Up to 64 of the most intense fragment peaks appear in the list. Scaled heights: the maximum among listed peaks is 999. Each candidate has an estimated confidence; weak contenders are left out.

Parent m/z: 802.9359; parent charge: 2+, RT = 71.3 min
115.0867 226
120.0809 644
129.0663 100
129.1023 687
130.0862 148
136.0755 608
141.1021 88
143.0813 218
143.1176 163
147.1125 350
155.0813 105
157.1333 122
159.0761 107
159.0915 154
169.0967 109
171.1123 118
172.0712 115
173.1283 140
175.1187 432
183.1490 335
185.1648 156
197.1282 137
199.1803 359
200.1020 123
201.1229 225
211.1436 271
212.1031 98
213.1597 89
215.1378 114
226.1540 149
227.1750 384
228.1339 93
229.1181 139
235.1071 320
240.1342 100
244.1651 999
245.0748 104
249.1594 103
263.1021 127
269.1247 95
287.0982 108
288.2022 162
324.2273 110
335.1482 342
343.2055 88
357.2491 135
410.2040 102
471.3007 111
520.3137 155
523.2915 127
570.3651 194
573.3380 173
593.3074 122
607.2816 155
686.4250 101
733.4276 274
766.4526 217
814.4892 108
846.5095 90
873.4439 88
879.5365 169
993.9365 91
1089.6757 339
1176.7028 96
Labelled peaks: 147.1125 (y1 +K), 244.1651 (y2 +P), 357.2491 (y3 +I), 520.3137 (y4 +Y), 766.4526 (y6 +FV), 879.5365 (y7 +I), 1089.6757 (y9 +PI), 1176.7028 (y10 +S), 143.0813 (b2 +AA), 200.1020 (b3 +G), 129.1023 (y1-H2O), 130.0862 (y1-NH3), 226.1540 (y2-H2O), 115.0867 (a2), 287.0982 (int(GND)), 324.2273 (int(PII)), 410.2040 (int(FVY)), 523.2915 (int(IFVY)), 570.3651 (int(PIIFV)), 733.4276 (int(PIIFVY)), 120.0809 (imm F), 136.0755 (imm Y)
Suggested sequence: AAGNDSPIIFVYIPK (prob. 0.99)
Modifications: none | Chemical formula: C76H117N17O21 | Calculated monoisotopic mass: 1603.8610 Da | Mass error: -2.3 ppm | Intensity explained: 48% | Cleavages seen: 10 of 14 | Precursor neutral mass: 1603.857 Da | Order not shown by the fragments: N4-D5, P7-I8, F10-V11

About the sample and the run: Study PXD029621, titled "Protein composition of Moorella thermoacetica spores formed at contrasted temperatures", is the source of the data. The material is from Moorella thermoacetica ATCC 39073. Sample conditions: strain: ATCC 39073; material: spores; treatment: sporulation at 55 °C; medium: meat liver agar; extract: total spore protein extract. Protein cleavage by trypsin. The spectra come from Exactive Plus, and fragmentation was by HCD.